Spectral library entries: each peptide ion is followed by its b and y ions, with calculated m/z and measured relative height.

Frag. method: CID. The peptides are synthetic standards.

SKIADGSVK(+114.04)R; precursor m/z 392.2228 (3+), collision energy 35
[417.26, 100%] y2
[330.69, 89%] y5^2
[480.27, 82%] y8^2
[515.28, 55%] b5
[516.33, 50%] y3
[216.13, 31%] b2
[258.67, 25%] y3^2
[659.34, 23%] b7
[302.18, 22%] y4^2
[175.12, 20%] y1
[423.73, 16%] y7^2
[500.77, 16%] b9^2
[209.13, 12%] y2^2
[660.38, 11%] y5
[329.22, 9%] b3
[544.31, 7%] y9^2
[572.30, 7%] b6
[400.26, 6%] b4
[775.41, 6%] y6
[286.66, 4%] b6^2
[603.36, 4%] y4
[758.40, 3%] b8
[846.44, 2%] y7

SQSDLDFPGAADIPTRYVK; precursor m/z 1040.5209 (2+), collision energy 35
[1287.71, 100%] y12
[876.53, 86%] y7
[1434.77, 77%] y13
[763.45, 70%] y6
[831.95, 52%] y15^2
[717.89, 21%] y13^2
[932.98, 21%] y17^2
[646.27, 20%] b6
[1204.51, 16%] b12
[793.34, 15%] b7
[1062.59, 14%] y9
[1190.65, 14%] y11
[775.40, 13%] y14^2
[991.56, 13%] y8
[1317.60, 12%] b13
[1549.80, 10%] y14
[1018.45, 8%] b10
[644.36, 7%] y12^2
[889.46, 7%] y16^2
[1133.63, 6%] y10
[418.16, 5%] b4
[531.24, 5%] b5
[565.35, 5%] y4
[967.47, 4%] b18^2
[1089.48, 4%] b11
[890.39, 3%] b8
[917.93, 3%] b17^2
[409.24, 2%] y3
[595.83, 2%] y11^2
[666.39, 2%] y5
[836.40, 2%] b16^2
[947.41, 2%] b9
[997.00, 2%] y18^2
[1662.89, 2%] y15
[1671.80, 2%] b16
[1834.86, 2%] b17
[1864.94, 2%] y17
[1933.93, 2%] b18
[303.13, 1%] b3

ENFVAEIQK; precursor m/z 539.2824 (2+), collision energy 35
[588.34, 100%] y5
[517.30, 48%] y4
[687.40, 27%] y6
[388.26, 18%] y3
[834.47, 18%] y7
[391.16, 13%] b3
[275.17, 8%] y2
[417.74, 7%] y7^2
[490.23, 7%] b4
[931.45, 7%] b8
[244.09, 6%] b2
[561.27, 3%] b5
[690.31, 3%] b6
[803.39, 2%] b7

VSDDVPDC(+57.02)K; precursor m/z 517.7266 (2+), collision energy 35
[307.14, 100%] y2
[848.35, 87%] y7
[417.16, 65%] b4
[935.38, 30%] y8
[618.29, 29%] y5
[733.32, 23%] y6
[187.11, 21%] b2
[728.31, 17%] b7
[422.17, 12%] y3
[302.13, 11%] b3
[468.19, 6%] y8^2
[888.34, 4%] b8
[424.68, 2%] y7^2
[613.28, 2%] b6

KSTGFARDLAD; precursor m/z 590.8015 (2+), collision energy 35
[524.28, 100%] b10^2
[1052.50, 86%] y10
[965.47, 40%] y9
[864.42, 33%] y8
[488.76, 27%] b9^2
[660.33, 21%] y6
[432.22, 19%] b8^2
[863.44, 17%] b8
[433.19, 12%] y4
[807.40, 8%] y7
[216.13, 4%] b2
[318.17, 4%] y3
[483.24, 4%] y9^2
[526.75, 4%] y10^2
[748.41, 4%] b7
[976.52, 4%] b9
[521.27, 3%] b5
[205.08, 2%] y2
[374.20, 2%] b4
[374.71, 2%] b7^2
[404.20, 2%] y7^2
[1047.56, 1%] b10

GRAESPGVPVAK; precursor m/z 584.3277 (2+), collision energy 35
[754.38, 100%] b8
[414.21, 63%] b4
[426.22, 21%] b9^2
[950.51, 21%] b10
[1021.54, 19%] b11
[501.24, 12%] b5
[218.15, 10%] y2
[667.41, 8%] y7
[511.27, 6%] b11^2
[475.76, 4%] b10^2
[655.32, 4%] b7
[954.53, 4%] y10
[377.73, 3%] y8^2
[883.49, 2%] y9
[214.13, 1%] b2
[513.34, 1%] y5
[555.82, 1%] y11^2
[570.36, 1%] y6

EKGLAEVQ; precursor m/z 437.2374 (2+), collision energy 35
[428.25, 100%] b4
[246.14, 53%] y2
[375.19, 22%] y3
[727.40, 20%] b7
[147.08, 17%] y1
[446.22, 9%] y4
[628.33, 9%] b6
[499.29, 6%] b5
[372.72, 5%] y7^2
[616.33, 5%] y6
[315.17, 4%] b3
[364.20, 4%] b7^2
[258.14, 2%] b2
[214.63, 1%] b4^2

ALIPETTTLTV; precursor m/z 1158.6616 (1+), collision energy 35
[940.53, 100%] b9
[861.46, 82%] y8
[827.45, 56%] b8
[1041.58, 54%] b10
[625.36, 18%] b6
[726.40, 18%] b7
[974.54, 10%] y9
[524.31, 2%] b5
[635.36, 2%] y6

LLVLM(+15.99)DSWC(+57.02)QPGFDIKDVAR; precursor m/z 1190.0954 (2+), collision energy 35
[1117.60, 100%] y10
[1359.64, 57%] b11
[701.39, 52%] b6
[1678.76, 30%] b14
[1405.69, 29%] y12
[1027.48, 14%] y17^2
[1245.66, 14%] y11
[1262.59, 14%] b10
[588.35, 11%] y5
[816.46, 11%] y7
[974.50, 11%] b8
[1077.01, 11%] y18^2
[1591.77, 11%] y13
[1793.83, 9%] y15
[897.42, 7%] y15^2
[970.94, 7%] y16^2
[1020.55, 7%] y9
[1134.53, 7%] b9
[460.25, 5%] y4
[703.35, 5%] y12^2
[1133.55, 5%] y19^2
[586.36, 4%] b5
[796.39, 4%] y13^2
[963.53, 4%] y8
[1017.99, 4%] b17^2
[1067.52, 4%] b18^2
[1103.04, 4%] b19^2
[788.42, 2%] b7
[1791.84, 2%] b15

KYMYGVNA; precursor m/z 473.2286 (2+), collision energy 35
[742.36, 100%] b6
[204.10, 43%] y2
[423.21, 33%] b3
[523.25, 30%] y5
[586.27, 24%] b4
[428.70, 19%] b7^2
[856.40, 19%] b7
[371.68, 14%] b6^2
[360.19, 11%] y4
[643.29, 11%] b5
[292.17, 4%] b2
[654.29, 4%] y6
[303.17, 2%] y3